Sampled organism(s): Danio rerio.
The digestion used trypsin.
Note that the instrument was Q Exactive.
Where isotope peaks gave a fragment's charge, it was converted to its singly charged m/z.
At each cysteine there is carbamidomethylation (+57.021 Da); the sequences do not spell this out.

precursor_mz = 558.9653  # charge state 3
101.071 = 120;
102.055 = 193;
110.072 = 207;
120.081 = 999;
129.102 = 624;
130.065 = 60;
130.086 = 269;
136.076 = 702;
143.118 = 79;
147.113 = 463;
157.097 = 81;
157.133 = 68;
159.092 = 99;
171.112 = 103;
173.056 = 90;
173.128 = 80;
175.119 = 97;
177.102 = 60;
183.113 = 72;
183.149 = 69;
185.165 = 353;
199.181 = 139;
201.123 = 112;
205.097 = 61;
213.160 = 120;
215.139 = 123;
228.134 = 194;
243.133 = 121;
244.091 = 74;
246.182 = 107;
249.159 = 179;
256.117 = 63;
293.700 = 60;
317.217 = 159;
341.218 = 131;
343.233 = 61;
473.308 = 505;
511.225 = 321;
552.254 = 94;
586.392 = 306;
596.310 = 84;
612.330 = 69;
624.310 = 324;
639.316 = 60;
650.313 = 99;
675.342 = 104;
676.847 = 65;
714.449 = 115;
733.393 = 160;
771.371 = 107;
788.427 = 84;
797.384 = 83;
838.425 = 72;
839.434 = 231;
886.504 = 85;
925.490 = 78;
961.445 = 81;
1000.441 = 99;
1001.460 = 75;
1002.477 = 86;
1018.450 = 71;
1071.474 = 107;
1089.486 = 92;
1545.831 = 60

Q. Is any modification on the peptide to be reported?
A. None to report.

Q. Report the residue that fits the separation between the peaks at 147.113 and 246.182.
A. The match is valine (V): gap 99.069, residue mass 99.068.

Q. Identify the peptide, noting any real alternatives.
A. ENERLFGDGALGVAVK - confident, 99%

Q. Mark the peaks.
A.
147.113	y1
246.182	y2
317.217	y3
473.308	y5
586.392	y6
293.700	y6(2+)
714.449	y8
886.504	y10
1545.831	y15
244.091	b2
961.445	b8
1018.450	b9
1089.486	b10
129.102	y1-H2O
130.086	y1-NH3
511.225	b4-H2O
256.117	b4-H2O(2+)
624.310	b5-H2O
771.371	b6-H2O
1000.441	b9-H2O
1071.474	b10-H2O
102.055	a1
143.118	int LG-CO
157.097	int GV
171.112	int LG
173.056	int GD
177.102	int FG-CO
205.097	int FG
228.134	int GVA
341.218	int ALGV
120.081	F immonium